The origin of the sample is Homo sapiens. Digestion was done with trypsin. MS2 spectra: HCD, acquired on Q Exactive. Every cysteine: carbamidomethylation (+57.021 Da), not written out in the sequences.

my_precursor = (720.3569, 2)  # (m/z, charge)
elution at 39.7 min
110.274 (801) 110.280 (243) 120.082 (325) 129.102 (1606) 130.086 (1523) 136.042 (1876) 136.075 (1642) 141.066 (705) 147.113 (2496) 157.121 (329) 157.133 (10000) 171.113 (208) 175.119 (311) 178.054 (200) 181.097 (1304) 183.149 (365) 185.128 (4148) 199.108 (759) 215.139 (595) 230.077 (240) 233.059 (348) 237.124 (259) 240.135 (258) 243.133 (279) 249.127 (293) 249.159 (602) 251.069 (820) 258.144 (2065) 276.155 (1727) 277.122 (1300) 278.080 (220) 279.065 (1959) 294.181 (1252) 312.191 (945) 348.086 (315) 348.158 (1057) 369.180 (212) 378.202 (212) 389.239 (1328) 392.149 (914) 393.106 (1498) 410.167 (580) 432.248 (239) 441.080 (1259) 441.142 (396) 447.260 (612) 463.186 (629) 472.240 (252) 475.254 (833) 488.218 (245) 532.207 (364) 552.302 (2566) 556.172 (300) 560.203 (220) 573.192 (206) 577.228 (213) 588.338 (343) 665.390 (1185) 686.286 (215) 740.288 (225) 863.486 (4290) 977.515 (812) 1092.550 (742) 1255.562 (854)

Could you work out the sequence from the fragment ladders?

Converting the precursor at m/z 720.3569 (2+) to neutral mass gives 1438.699 Da.

The y ladder begins at 19.018 (water plus a proton) and is read from the C-terminus:
y1 147.113: +128.095 = K
y2 276.155: +129.042 = E
y3 389.239: +113.084 = L/I
y4 552.302: +163.063 = Y
y5 665.390: +113.088 = L/I
y7 863.486: +198.096 = perhaps P + T (order unknown)
y9 1092.550: +229.064 = perhaps D + N (order unknown)
MH+ exceeds the last y ion by 347.16, corresponding to an unresolved gap

b ladder, read from the N-terminal end, beginning with a proton (1.007):
b2 185.128: +184.121 = perhaps A + L/I (order unknown)
b3 348.158: +163.030 = M(+31.99)
b4 463.186: +115.028 = D
b5 577.228: +114.042 = N

These singly charged ions give only part of the sequence: <184.121>M[Dioxidation]DN<198.096>LYLEK. Each L may be isoleucine.

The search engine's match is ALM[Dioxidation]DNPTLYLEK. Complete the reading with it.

AL accounts for the 184.121 gap (calc. 184.121).
PT accounts for the 198.096 gap (calc. 198.100).
Total: 1438.701 Da calculated, 1438.699 Da from the precursor.

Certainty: high, 90%
Fragment ions: 147.113 -> y1 | 276.155 -> y2 | 389.239 -> y3 | 552.302 -> y4 | 665.390 -> y5 | 863.486 -> y7 | 432.248 -> y7(2+) | 1092.550 -> y9 | 185.128 -> b2 | 348.158 -> b3 | 463.186 -> b4 | 577.228 -> b5 | 129.102 -> y1-H2O | 130.086 -> y1-NH3 | 258.144 -> y2-H2O | 560.203 -> b5-NH3 | 157.133 -> a2 | 171.113 -> internal PT-CO | 181.097 -> internal PT-H2O | 199.108 -> internal PT | 215.139 -> internal TL | 230.077 -> internal DN | 243.133 -> internal LE | 249.127 -> internal LM[Dioxidation]-CO | 251.069 -> internal M[Dioxidation]D-CO | 277.122 -> internal LM[Dioxidation] | 279.065 -> internal M[Dioxidation]D | 294.181 -> internal PTL-H2O | 312.191 -> internal PTL | 378.202 -> internal TLY | 392.149 -> internal LM[Dioxidation]D | 393.106 -> internal M[Dioxidation]DN | 475.254 -> internal PTLY | 588.338 -> internal PTLYL | 136.075 -> imm. Y